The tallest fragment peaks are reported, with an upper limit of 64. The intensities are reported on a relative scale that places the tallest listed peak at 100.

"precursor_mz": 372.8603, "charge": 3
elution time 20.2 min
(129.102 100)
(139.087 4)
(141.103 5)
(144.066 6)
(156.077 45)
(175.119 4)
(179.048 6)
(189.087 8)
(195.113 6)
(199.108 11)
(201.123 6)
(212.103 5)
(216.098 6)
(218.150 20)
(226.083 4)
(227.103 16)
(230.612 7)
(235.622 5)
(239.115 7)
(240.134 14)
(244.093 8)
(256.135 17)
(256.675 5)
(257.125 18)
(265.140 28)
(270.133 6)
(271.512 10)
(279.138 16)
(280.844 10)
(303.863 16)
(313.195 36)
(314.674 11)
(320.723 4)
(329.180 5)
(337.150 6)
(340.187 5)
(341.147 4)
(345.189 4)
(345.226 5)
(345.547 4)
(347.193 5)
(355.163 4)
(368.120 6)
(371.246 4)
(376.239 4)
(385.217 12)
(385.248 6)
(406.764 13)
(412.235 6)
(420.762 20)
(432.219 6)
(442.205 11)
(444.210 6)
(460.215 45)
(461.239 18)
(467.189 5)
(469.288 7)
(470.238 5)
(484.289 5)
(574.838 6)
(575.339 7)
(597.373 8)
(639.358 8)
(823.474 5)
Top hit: DTRSPVNEKA
Confidence: 0.99
Modifications: none; Molecular formula: C45H77N15O18; Intensity explained: 22%; Backbone bonds with an ion: 5 of 9; Protein: Rapamycin-insensitive companion of mTOR (LOC113494981, A0A7E5VM20); Taxon: Trichoplusia ni; Measured neutral mass: 1115.559 Da; Order taken from the database: D1-S4, K9-A10
Interpreted peaks: b4 460.215, y2 218.150, y4 461.239, b5(2+) 279.138, b4-H2O 442.205, a2 189.087, b4(2+) 230.612, b5-H2O(2+) 270.133, y2-NH3 201.123, a4 432.219, y4-NH3 444.210, y6(2+) 329.180, y3 347.193, a3 345.189

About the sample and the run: Source species: Trichoplusia ni. Sample details: strain: High Five cells; material: purified recombinant human UBR4/KCMF1/CALM1 complex with copurified insect proteins; extract: HisTrap affinity and size-exclusion purification. Protease used: Asp-N. The fragmentation method was HCD, and the measurements were made on Orbitrap Exploris 480.